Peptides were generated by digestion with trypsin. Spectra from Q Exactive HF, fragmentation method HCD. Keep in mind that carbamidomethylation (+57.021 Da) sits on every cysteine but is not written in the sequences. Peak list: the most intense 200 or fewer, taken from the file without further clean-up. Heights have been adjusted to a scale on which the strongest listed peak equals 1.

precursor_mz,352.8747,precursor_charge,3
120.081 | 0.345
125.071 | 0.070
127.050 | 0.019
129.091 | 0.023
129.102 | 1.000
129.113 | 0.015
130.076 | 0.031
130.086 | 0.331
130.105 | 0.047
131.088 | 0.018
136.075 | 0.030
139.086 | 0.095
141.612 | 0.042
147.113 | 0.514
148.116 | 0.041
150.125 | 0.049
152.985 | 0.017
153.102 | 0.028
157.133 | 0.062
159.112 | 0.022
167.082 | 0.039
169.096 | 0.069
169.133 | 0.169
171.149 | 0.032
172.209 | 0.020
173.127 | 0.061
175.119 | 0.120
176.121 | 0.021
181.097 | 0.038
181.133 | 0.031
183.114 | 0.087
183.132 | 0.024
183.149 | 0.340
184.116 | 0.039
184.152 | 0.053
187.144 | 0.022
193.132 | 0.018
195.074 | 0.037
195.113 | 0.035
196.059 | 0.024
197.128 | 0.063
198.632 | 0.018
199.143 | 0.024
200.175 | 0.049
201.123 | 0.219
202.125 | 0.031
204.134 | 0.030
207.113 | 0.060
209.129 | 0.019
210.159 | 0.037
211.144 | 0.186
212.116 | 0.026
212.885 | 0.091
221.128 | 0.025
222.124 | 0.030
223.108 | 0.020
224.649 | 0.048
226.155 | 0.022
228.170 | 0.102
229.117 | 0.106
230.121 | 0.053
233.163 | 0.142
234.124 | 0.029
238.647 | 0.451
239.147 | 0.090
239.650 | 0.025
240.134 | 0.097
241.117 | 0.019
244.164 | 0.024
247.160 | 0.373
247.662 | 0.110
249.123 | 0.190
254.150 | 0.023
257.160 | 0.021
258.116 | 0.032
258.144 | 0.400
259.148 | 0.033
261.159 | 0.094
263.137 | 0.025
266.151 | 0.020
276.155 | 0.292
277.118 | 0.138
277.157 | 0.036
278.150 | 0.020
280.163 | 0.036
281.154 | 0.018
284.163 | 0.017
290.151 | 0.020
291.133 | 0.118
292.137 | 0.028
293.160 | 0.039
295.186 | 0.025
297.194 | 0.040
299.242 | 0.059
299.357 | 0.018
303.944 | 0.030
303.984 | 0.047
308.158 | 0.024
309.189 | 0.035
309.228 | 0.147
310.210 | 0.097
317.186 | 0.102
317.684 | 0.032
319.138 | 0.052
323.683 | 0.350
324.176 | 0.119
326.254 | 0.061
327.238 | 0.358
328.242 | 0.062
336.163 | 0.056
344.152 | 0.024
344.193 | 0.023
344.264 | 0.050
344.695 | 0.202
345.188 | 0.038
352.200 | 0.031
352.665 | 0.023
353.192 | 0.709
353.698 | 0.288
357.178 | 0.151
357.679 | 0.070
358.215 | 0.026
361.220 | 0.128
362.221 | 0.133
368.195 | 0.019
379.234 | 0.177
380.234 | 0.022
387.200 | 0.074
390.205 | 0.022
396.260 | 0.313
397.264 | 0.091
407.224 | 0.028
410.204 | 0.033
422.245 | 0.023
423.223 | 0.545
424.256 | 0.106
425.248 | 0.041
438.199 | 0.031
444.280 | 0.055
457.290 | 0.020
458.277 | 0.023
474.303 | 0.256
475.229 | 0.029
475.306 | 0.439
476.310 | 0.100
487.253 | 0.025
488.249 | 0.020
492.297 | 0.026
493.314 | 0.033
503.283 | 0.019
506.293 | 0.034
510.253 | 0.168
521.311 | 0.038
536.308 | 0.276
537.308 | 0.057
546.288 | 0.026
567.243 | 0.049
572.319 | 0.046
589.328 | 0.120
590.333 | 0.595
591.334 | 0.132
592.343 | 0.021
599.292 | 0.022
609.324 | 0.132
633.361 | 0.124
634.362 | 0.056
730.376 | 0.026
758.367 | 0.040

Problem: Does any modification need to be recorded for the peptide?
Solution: Yes. What should be reported: ammonia loss on N4.

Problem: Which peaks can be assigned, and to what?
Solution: 120.08 is imm(F), 129.10 is y1-H2O, 130.09 is y1-NH3, 131.09 is y1-NH3 isotope, 147.11 is y1, 148.12 is y1 isotope, 200.18 is a2, 210.16 is b2-H2O, 211.14 is b2-NH3, 212.12 is y3++, 228.17 is b2, 258.14 is y2-H2O, 259.15 is y2-H2O isotope, 261.16 is b5++, 276.16 is y2, 277.16 is y2 isotope, 299.24 is a3, 308.16 is internal-N[Ammonia-loss]PL, 309.19 is b6-NH3++, 309.23 is b3-H2O, 310.21 is b3-NH3, 317.19 is y5++, 317.68 is y5++ isotope, 327.24 is b3, 328.24 is b3 isotope, 357.18 is y6-NH3++, 357.68 is y6-NH3++ isotope, 358.22 is internal-PLF, 390.21 is internal-LFE, 396.26 is a4, 397.26 is a4 isotope, 407.22 is b4-NH3, 423.22 is y3, 424.26 is b4, 487.25 is internal-PLFE, 493.31 is a5, 521.31 is b5, 536.31 is y4, 537.31 is y4 isotope, 633.36 is y5, 634.36 is y5 isotope, 730.38 is y6

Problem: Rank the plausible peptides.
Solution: KVVN[Ammonia-loss]PLFEK
Confidence in the match: 90%

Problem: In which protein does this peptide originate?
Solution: Large ribosomal subunit protein eL8 (RPL7A, P62424), residues 26 to 34.

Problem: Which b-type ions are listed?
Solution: b2, b3, b4 and b5.

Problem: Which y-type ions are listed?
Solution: y1, y2, y3, y4, y5 and y6.